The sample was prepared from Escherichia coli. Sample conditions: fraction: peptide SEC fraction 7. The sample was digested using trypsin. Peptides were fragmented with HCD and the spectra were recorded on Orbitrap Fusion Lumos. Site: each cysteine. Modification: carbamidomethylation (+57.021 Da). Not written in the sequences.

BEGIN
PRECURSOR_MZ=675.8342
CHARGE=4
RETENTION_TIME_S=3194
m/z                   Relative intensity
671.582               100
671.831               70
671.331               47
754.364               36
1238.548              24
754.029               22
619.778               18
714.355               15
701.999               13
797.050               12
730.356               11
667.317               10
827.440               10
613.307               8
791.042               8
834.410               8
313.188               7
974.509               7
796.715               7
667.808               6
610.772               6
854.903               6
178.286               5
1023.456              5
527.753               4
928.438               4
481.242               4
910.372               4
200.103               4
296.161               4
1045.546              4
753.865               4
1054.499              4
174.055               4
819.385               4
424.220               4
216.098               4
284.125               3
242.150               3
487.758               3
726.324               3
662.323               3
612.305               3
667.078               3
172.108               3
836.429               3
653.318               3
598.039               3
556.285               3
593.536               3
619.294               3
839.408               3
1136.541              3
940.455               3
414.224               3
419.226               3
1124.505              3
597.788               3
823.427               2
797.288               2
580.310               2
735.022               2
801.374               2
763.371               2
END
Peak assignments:
ion	m/z
a2+	172.11
b2+	200.10
int SGA	216.10
int LQ	242.15
int PGE	284.13
b3-NH3+	296.16
b3+	313.19
y9++	414.22
y5+	419.23
b4-NH3+	424.22
b5-NH3+	481.24
y10++	487.76
y6+	556.29
b6-NH3+	580.31
y23++++	597.79
y23++++ isotope	598.04
b11-H2O++	612.31
y7+	613.31
y18+++	619.29
y13++	653.32
precursor-H2O++++	671.33
precursor-NH3++++	671.58
precursor-NH3++++ isotope	671.83
y20+++	702.00
y8+	714.36
y15++	730.36
y21+++	735.02
b14-H2O++	753.87
y22+++	754.03
b14-NH3++	754.36
y23+++	796.72
y23+++ isotope	797.05
b15-H2O++	819.39
y9+	827.44
y24+++	834.41
b16-H2O++	854.90
y18++	928.44
y10+	974.51
y11+	1045.55
Hits:
1. QALQGVTFHMQPGEMAFLTGHSGAGK (99%)
Calculated mass: 2699.2948 Da | Precursor error: +4.8 ppm | Matched intensity: 77% | Cleavages seen: 15 of 25 | Protein match: Cell division ATP-binding protein FtsE (ftsE, P0A9R9) | Position in protein: 16-41 | Taxon: Escherichia coli | Measured neutral mass: 2699.308 Da